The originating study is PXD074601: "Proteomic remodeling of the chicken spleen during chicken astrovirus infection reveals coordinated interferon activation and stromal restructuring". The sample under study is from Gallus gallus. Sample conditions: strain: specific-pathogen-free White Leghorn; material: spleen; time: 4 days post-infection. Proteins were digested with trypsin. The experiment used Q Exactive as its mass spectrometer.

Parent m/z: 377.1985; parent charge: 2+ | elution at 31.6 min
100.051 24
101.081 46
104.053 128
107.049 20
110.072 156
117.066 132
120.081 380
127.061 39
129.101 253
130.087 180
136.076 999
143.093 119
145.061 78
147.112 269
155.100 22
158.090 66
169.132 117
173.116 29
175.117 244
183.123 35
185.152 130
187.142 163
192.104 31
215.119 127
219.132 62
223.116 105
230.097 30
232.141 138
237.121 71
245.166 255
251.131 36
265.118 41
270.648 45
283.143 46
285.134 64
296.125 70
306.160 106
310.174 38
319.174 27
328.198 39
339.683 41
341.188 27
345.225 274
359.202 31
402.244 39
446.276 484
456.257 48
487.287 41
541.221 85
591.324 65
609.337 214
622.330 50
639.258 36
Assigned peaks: y_1+ at 175.117, y_2+ at 232.141, y_3+ at 345.225, y_4+ at 446.276, y_5+ at 609.337, b_2+ at 145.061, y_3-NH3+ at 328.198, y_5-H2O+ at 591.324, y_6-H2O++ at 339.683, a_2+ at 117.066, YT internal at 265.118, imm. Y at 136.076
Likeliest peptide: GSYTLGR - fairly high, 95%
Modifications: none
Calculated mass: 752.3817 Da
Error: +1.0 ppm
Intensity explained: 43%
Order taken from the database: G1-S2